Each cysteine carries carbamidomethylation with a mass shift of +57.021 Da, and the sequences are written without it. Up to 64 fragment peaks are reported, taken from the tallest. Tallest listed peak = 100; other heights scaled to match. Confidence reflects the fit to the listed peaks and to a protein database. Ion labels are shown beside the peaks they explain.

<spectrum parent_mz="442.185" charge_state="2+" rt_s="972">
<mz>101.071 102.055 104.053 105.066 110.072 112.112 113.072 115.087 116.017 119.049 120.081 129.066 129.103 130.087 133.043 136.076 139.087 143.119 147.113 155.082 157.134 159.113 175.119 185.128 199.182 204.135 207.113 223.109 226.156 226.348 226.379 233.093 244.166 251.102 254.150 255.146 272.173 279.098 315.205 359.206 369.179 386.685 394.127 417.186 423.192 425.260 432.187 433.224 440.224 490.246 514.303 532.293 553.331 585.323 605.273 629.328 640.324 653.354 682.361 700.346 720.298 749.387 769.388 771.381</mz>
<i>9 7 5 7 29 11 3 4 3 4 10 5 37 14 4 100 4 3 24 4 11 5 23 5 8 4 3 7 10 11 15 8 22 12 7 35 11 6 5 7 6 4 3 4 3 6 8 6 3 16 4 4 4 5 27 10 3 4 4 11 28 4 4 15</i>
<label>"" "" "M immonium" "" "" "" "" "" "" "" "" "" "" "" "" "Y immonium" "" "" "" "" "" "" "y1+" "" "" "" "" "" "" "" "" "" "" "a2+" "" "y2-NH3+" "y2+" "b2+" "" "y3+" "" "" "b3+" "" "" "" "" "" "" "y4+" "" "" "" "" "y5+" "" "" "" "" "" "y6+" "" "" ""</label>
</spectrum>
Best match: YDDMSPR
Reliability: firm, 99%
Not ruled out: nothing close
Mods: none
Chemical formula: C36H54N10O14S
Calculated mass: 882.3542 Da
Matched intensity: 40%
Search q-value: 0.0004
Species: Homo sapiens
Peptide ends: one end was not made by the enzyme
Order not fixed by the main ion series: none

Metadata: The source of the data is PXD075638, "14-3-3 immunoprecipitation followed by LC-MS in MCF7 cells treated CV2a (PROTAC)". Sample from Homo sapiens. The protease here was trypsin. The fragmentation method was HCD, and the measurements were made on Orbitrap Exploris 480.